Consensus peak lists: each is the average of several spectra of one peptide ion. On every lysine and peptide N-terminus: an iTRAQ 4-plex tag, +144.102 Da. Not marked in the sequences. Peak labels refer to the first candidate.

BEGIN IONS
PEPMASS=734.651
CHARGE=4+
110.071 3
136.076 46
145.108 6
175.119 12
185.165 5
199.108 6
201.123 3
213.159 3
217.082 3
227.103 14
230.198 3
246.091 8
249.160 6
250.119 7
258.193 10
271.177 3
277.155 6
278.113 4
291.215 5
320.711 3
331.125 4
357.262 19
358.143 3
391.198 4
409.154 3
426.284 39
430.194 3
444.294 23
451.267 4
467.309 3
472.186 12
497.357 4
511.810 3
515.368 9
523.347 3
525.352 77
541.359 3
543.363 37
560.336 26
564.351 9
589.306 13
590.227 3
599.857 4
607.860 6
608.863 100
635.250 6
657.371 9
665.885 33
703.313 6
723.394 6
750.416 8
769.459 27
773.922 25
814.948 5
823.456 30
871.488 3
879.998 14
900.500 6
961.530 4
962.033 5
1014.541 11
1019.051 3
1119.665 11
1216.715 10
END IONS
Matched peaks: imm(Y) (136.076); intact tag (145.108); y1 (175.119); internal LV-CO (185.165); internal PE-CO (199.108); internal VT (201.123); internal LV (213.159); internal TD (217.082); internal PE (227.103); a1 (230.198); internal MN (246.091); internal YL-CO (249.160); internal NY-CO (250.119); b1 (258.193); y2-NH3 (271.177); internal YL (277.155); internal NY (278.113); internal TDN (331.125); b2 (357.262); internal PEM (358.143); internal NYL (391.198); internal MNY (409.154); b3-H2O (426.284); internal VTDN (430.194); b3 (444.294); y3 (451.267); internal PPK (467.309); internal PEMN (472.186); y7 2+ (511.810); a4 (515.368); b4-H2O (525.352); b4 (543.363); y8 2+ (560.336); y4 (564.351); y9-H2O 2+ (599.857); y9 2+ (608.863); internal PEMNY (635.250); y10-NH3 2+ (657.371); y10 2+ (665.885); y11 2+ (723.394); y6 (750.416); b6 (769.459); y12 2+ (773.922); y13-NH3 2+ (814.948); y13 2+ (823.456); y14-NH3 2+ (871.488); y14 2+ (879.998); b7 (900.500); y15 2+ (961.530); y15 2+ iso1 (962.033); b8 (1014.541); y8 (1119.665); y9 (1216.715)
Matches:
#1 LVSVPEMNYLVTDNPPKGELYLR | firm
Formula: C128[13C]6H215N31[15N]2O38S
Intensity explained: 94%
Backbone bonds with an ion: 19 of 22
Order not shown by the fragments: P5-E6, G18-E19, Y21-L22

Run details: Taxon: Plasmodium falciparum. Peptide fragmentation: HCD.